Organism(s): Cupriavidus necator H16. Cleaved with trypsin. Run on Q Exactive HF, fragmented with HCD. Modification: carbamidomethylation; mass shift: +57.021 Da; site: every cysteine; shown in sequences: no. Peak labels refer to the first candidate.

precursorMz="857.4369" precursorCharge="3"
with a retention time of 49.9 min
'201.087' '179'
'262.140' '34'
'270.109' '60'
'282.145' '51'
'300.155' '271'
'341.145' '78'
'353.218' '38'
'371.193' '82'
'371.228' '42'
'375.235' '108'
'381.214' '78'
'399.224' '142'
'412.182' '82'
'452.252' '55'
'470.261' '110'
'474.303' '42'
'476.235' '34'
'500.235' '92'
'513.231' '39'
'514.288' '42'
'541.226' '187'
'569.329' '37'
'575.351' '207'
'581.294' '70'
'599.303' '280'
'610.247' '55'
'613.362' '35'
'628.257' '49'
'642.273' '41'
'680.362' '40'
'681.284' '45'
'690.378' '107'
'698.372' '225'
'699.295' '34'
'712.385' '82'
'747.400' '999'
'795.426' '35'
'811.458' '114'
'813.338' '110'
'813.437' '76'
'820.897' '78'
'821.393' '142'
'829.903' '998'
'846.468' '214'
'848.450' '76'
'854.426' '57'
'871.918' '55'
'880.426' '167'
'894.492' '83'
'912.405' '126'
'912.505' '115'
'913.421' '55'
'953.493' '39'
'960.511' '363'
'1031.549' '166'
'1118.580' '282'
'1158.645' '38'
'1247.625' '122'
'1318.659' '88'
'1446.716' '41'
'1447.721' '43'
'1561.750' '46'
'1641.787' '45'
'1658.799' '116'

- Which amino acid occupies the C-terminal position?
  Arginine, symbol R.

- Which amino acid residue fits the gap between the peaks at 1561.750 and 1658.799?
  gap=97.049; residue=proline (P); residue mass=97.053

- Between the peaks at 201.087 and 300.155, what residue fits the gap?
  Between the peaks lies a gap of 99.068, matching valine (V), for which the residue mass is 99.068.

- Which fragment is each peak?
  375.235: y3 | 474.303: y4 | 575.351: y5 | 690.378: y6 | 747.400: y7 | 846.468: y8 | 960.511: y9 | 1031.549: y10 | 1118.580: y11 | 1247.625: y12 | 1318.659: y13 | 1446.716: y15 | 1561.750: y16 | 1658.799: y17 | 829.903: y17²⁺ | 880.426: y18²⁺ | 201.087: b2 | 300.155: b3 | 399.224: b4 | 470.261: b5 | 599.303: b6 | 698.372: b7 | 811.458: b8 | 912.505: b9 | 820.897: y17-H2O²⁺ | 821.393: y17-NH3²⁺ | 871.918: y18-NH3²⁺ | 282.145: b3-H2O | 381.214: b4-H2O | 452.252: b5-H2O | 581.294: b6-H2O | 680.362: b7-H2O | 894.492: b9-H2O | 371.228: a4 | 270.109: int PN[Deamidated]G | 341.145: int PN[Deamidated]GA | 412.182: int PN[Deamidated]GAA | 541.226: int PN[Deamidated]GAAE | 1447.721: y15 iso1

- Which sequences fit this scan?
  1. EAVVAEVLTPN[Deamidated]GAAESANVGDTVTVR	98%

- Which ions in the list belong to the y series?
  y3, y4, y5, y6, y7, y8, y9, y10, y11, y12, y13, y15, y16, y17 and y18.

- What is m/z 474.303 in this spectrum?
  Assignment for m/z 474.303: y4, i.e. the last 4 residues (VTVR), charge 1+.

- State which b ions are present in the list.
  b2, b3, b4, b5, b6, b7, b8 and b9.